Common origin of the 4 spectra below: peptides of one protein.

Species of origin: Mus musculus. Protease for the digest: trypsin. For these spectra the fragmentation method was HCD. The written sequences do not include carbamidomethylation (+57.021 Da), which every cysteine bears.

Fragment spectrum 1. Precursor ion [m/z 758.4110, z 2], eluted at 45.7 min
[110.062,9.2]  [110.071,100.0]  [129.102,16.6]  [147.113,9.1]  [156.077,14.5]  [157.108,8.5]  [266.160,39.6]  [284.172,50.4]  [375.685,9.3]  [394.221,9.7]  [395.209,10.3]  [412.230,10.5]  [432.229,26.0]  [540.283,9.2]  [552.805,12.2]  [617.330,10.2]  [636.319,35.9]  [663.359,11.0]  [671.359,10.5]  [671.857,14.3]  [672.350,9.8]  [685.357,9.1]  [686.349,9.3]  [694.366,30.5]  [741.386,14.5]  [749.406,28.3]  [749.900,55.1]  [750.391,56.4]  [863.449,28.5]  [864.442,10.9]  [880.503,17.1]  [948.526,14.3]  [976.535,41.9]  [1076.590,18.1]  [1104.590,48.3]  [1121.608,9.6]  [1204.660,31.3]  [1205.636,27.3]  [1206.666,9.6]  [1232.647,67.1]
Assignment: RHNLDNLLQQHK
Est. probability: 0.99
Labelled peaks: {"y1": 147.113, "y2": 284.172, "y3": 412.230, "y4": 540.283, "y7": 880.503, "b5": 636.319, "b6^2+": 375.685, "b7": 863.449, "b7^2+": 432.229, "b8": 976.535, "b9": 1104.590, "b9^2+": 552.805, "b10": 1232.647, "b11^2+": 685.357, "y1-H2O": 129.102, "y2-H2O": 266.160, "y3-H2O": 394.221, "y3-NH3": 395.209, "y10-NH3": 1205.636, "y11-H2O^2+": 671.359, "a9": 1076.590, "a10": 1204.660, "precursor-H2O^2+": 749.406, "precursor-NH3^2+": 749.900, "imm. H": 110.071, "y11-H2O^2+ M+1": 671.857}

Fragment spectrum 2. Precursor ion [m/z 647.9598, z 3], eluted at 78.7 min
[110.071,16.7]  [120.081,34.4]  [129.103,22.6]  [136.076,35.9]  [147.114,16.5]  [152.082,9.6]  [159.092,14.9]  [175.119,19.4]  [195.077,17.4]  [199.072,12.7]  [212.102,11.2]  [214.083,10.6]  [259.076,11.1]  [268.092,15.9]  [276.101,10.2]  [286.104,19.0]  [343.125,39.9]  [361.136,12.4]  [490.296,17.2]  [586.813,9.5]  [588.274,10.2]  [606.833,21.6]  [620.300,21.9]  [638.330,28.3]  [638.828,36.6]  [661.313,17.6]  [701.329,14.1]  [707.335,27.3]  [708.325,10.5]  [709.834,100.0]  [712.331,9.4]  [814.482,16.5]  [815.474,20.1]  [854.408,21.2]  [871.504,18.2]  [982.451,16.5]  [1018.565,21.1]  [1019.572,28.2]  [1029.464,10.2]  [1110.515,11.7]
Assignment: [Acetyl]-SSSGYPPNQGAFSTEQSR
Est. probability: 0.99
Labelled peaks: {"y1": 175.119, "y5": 620.300, "y6": 707.335, "y7": 854.408, "y9": 982.451, "y10": 1110.515, "y12^2+": 661.313, "y13^2+": 709.834, "b4": 361.136, "y13-NH3^2+": 701.329, "b2-H2O": 199.072, "b3-H2O": 286.104, "b4-H2O": 343.125, "PN internal": 212.102, "imm. F": 120.081, "imm. Y": 136.076}

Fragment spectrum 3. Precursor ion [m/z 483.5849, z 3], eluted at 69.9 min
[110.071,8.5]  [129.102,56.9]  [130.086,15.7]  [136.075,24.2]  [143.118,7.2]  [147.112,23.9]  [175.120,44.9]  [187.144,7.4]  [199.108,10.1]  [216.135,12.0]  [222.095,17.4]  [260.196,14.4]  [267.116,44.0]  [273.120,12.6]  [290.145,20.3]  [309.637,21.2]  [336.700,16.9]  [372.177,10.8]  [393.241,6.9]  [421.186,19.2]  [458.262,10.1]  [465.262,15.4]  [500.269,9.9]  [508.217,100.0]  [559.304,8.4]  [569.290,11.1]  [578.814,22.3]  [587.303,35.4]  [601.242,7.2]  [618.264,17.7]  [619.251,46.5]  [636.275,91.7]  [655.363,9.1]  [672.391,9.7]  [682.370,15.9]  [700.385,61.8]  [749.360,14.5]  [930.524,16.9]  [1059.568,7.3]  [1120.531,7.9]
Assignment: LSKEELIQSMDR
Est. probability: 0.99
Labelled peaks: {"y1": 175.120, "y2": 290.145, "y3": 421.186, "y4": 508.217, "y5": 636.275, "y6": 749.360, "y9": 1120.531, "b4": 458.262, "b5": 587.303, "b6": 700.385, "y2-NH3": 273.120, "y5-H2O": 618.264, "y5-NH3": 619.251, "y5-H2O^2+": 309.637, "b5-H2O": 569.290, "b6-H2O": 682.370, "a6": 672.391, "SK internal": 216.135, "EEL internal": 372.177, "KEEL internal": 500.269}

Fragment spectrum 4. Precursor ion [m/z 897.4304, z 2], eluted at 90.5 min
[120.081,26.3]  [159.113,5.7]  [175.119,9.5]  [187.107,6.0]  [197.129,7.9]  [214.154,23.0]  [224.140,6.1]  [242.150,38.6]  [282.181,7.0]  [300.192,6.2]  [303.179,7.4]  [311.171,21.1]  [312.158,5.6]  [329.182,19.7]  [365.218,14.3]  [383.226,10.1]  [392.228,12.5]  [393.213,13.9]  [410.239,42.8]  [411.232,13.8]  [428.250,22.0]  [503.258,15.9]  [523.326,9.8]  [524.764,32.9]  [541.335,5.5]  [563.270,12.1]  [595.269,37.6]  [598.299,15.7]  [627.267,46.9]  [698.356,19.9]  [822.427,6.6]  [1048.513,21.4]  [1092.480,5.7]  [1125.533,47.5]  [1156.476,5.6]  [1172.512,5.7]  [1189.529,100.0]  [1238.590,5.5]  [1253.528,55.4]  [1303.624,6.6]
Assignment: QLSVIPPM[Oxidation]M[Oxidation]FDAEQR
Est. probability: 0.99
Labelled peaks: {"y1": 175.119, "y2": 303.179, "y4": 503.258, "y9": 1156.476, "y10": 1253.528, "y10^2+": 627.267, "b2": 242.150, "b3": 329.182, "b4": 428.250, "b5": 541.335, "y9-CH4SO": 1092.480, "y10-CH4SO": 1189.529, "y10-CH4SO^2+": 595.269, "b2-H2O": 224.140, "b3-H2O": 311.171, "b3-NH3": 312.158, "b4-H2O": 410.239, "b5-H2O": 523.326, "a2": 214.154, "SV-CO internal": 159.113, "SV internal": 187.107, "LSV-H2O internal": 282.181, "LSV internal": 300.192, "imm. F": 120.081}

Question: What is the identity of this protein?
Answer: Nuclear receptor corepressor 1 (Ncor1, Q60974).